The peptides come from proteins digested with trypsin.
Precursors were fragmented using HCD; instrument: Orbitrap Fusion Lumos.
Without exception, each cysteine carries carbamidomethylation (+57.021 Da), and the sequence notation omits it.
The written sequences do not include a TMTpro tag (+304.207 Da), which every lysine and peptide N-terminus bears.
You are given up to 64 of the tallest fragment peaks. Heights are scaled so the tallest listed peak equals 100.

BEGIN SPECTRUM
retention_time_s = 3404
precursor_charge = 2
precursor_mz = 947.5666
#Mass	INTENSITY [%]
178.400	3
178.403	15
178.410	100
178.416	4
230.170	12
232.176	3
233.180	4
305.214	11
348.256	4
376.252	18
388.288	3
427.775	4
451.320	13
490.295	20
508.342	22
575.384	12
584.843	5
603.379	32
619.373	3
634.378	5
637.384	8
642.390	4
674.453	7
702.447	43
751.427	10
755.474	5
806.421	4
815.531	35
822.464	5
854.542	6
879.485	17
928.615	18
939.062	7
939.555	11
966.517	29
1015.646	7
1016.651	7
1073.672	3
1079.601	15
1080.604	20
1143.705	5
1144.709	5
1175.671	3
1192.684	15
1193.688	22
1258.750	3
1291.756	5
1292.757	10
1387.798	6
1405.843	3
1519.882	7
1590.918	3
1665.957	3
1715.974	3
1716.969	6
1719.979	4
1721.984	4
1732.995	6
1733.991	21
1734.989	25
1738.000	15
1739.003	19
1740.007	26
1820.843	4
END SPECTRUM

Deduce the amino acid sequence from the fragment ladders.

The precursor sits at m/z 947.5666 with charge 2+, so the neutral mass is 1893.119 Da.

y ions in order from the C-terminus, measured from water plus a proton (19.018):
y1 451.320: +432.302 = K(+304.21)
y2 508.342: +57.022 = G
y3 637.384: +129.042 = E
y4 751.427: +114.043 = N
y5 822.464: +71.037 = A
y6 879.485: +57.021 = G
y7 966.517: +87.032 = S
y8 1079.601: +113.084 = L/I
y9 1192.684: +113.083 = L/I
y10 1291.756: +99.072 = V
MH+ minus the last y ion: 602.37 = an unresolved gap

Here is the b series, read from the N-terminus and starting from a proton (1.007):
b1 376.252: +375.245 = A with the terminal +304.21
b2 490.295: +114.043 = N
b3 603.379: +113.084 = L/I
b4 702.447: +99.068 = V
b5 815.531: +113.084 = L/I
b6 928.615: +113.084 = L/I
b7 1015.646: +87.031 = S
b? 1143.705: +128.059 = tentatively Q, or A + G, order unknown

The match is ANLVLLSGANEGK (calculated mass 1893.118 Da). The ladders do not distinguish L from I.

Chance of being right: 0.99
What each peak is:
| m/z | ion |
|---|---|
| 451.32 | y1 |
| 508.34 | y2 |
| 637.38 | y3 |
| 751.43 | y4 |
| 822.46 | y5 |
| 879.49 | y6 |
| 966.52 | y7 |
| 1079.60 | y8 |
| 1192.68 | y9 |
| 1291.76 | y10 |
| 376.25 | b1 |
| 490.30 | b2 |
| 603.38 | b3 |
| 702.45 | b4 |
| 815.53 | b5 |
| 928.62 | b6 |
| 1015.65 | b7 |
| 1143.71 | b9 |
| 619.37 | y3-H2O |
| 348.26 | a1 |
| 575.38 | a3 |
| 674.45 | a4 |
| 939.06 | precursor-NH3^2+ |
| 305.21 | intact tag |
| 939.56 | precursor-NH3^2+ isotope |
| 1016.65 | b7 isotope |
| 1080.60 | y8 isotope |
| 1144.71 | b9 isotope |
| 1193.69 | y9 isotope |